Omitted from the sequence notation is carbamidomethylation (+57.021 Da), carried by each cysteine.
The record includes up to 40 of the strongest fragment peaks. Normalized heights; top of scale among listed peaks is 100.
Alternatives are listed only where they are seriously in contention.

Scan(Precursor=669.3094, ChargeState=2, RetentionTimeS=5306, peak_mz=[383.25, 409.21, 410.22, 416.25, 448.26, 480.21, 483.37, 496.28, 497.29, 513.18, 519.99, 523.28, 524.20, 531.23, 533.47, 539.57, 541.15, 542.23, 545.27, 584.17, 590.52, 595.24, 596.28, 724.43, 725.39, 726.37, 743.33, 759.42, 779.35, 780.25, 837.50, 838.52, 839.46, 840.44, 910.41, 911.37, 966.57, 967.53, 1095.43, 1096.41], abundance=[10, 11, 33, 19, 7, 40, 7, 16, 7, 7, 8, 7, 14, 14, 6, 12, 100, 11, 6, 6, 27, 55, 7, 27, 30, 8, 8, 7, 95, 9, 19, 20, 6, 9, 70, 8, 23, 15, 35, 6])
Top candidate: EIGQMLADAM(+15.99)DK (near certain)
PTMs: oxidation on M10; Elemental formula: C54H92N14O21S2; Calculated monoisotopic mass: 1336.6003 Da; Source protein: Chaperonin GroEL (groEL, Q6MRI1); Residues: 156-167; Organism: Bdellovibrio bacteriovorus; Measured neutral mass: 1336.604 Da; Residues whose order the peaks leave open: E1-I2, L6-A7, M10-K12
Labelled peaks:
  409.21 y3
  480.21 y4
  595.24 y5
  779.35 y7
  910.41 y8
  519.99 y9++
  1095.43 y10
  743.33 b7
  410.22 b4-H2O
  541.15 b5-H2O
  725.39 b7-H2O
  840.44 b8-H2O
  531.23 a5
  596.28 y5 13C
  780.25 y7 13C
  911.37 y8 13C
  1096.41 y10 13C

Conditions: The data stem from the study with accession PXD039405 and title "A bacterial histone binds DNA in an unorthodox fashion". Sample conditions: organism: Bdellovibrio bacteriovorus; material: cells; extract: sucrose gradient top fraction (soluble cytosolic proteins); method: LTQ Orbitrap Velos, CID, 120 min stepped gradient. The digestion used trypsin. Fragmentation used: CID. Fragment m/z values are accurate only to about 0.5.